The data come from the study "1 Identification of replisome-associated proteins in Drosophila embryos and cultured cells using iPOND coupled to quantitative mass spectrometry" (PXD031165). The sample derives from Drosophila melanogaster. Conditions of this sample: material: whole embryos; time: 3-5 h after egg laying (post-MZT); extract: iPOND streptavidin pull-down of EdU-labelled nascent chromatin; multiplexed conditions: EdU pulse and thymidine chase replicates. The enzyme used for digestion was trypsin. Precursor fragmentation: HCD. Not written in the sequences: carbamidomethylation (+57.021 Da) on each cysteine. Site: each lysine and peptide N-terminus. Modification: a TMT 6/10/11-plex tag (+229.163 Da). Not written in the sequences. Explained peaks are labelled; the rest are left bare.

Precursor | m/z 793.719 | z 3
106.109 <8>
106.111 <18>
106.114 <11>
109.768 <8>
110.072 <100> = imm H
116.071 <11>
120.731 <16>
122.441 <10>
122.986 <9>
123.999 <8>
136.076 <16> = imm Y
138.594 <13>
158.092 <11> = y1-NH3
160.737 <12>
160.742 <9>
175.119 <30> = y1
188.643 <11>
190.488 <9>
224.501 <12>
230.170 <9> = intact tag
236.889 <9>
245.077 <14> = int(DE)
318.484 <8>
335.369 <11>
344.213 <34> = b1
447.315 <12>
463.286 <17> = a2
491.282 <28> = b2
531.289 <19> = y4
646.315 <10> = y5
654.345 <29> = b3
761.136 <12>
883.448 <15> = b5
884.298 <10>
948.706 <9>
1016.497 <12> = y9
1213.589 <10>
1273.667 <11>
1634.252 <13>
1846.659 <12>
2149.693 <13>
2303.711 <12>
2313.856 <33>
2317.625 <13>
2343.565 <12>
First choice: NFYTQHDDIAALDDEQVR
Est. probability: 90%
Theoretical neutral mass: 2378.1342 Da; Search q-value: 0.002; From protein: ATP-dependent RNA helicase DDX42 (DmRH27, Q9VTC1); Precursor neutral mass: 2378.135 Da